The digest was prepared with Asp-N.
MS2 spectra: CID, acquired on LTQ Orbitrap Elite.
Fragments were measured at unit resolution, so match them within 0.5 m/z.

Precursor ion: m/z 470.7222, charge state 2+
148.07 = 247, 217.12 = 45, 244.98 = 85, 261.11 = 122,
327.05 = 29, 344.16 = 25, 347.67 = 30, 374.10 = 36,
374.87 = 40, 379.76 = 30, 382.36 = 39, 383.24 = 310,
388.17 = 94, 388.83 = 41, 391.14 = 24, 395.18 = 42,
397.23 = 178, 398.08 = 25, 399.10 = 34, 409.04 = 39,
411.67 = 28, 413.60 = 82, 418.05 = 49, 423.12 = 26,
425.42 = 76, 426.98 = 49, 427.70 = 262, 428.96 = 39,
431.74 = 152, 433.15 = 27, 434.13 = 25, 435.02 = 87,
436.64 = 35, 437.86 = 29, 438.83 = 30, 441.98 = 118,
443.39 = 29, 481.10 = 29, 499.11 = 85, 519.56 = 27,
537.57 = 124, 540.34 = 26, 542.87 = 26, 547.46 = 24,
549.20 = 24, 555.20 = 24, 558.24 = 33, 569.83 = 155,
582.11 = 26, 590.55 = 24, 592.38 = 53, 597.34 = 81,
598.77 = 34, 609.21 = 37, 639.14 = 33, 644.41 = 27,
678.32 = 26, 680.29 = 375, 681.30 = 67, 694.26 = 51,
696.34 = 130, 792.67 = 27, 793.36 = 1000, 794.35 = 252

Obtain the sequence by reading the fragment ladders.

The precursor appears at m/z 470.7222 with charge 2+; its neutral mass is 939.430 Da.

y ions read from the C-terminal end; the starting point is water plus a proton (19.018):
y1 148.07: +129.05 = E
y2 261.11: +113.04 = L/I
y? 597.34: +336.23 = unidentified residues
y? 696.34: +99.00 = V
Delta mass, final y ion to intact peptide (MH+): 244.10 = a gap, perhaps D + E, or F + P, or L/I + M, or M(+15.99) + P

We read the b series from the N-terminus, starting from a proton (1.007):
b2 244.98: +243.97 = a gap, perhaps D + E, or F + P, or L/I + M, or M(+15.99) + P
b3 344.16: +99.18 = V
b4 481.10: +136.94 = H
b5 609.21: +128.11 = K/Q
b6 680.29: +71.08 = A
b7 793.36: +113.07 = L/I
From: last b ion; to: whole peptide (MH+ - H2O); difference: 129.07 = E

These singly charged ions give only part of the sequence: [243.97 Da]VH(K/Q)ALE. L stands for leucine or isoleucine, which have the same mass.

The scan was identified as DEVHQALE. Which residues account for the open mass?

The gap of 243.97 is DE, calculated 244.070.
Whole peptide: calculated 939.430 Da, measured 939.430.

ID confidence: 0.99
Fragment ions:
| m/z | ion |
|---|---|
| 148.07 | y1 |
| 217.12 | a2 |
| 244.98 | b2 |
| 261.11 | y2 |
| 344.16 | b3 |
| 397.23 | b7^2 |
| 481.10 | b4 |
| 597.34 | y5 |
| 609.21 | b5 |
| 678.32 | y6-H2O |
| 680.29 | b6 |
| 681.30 | b6 isotope |
| 696.34 | y6 |
| 793.36 | b7 |
| 794.35 | b7 isotope |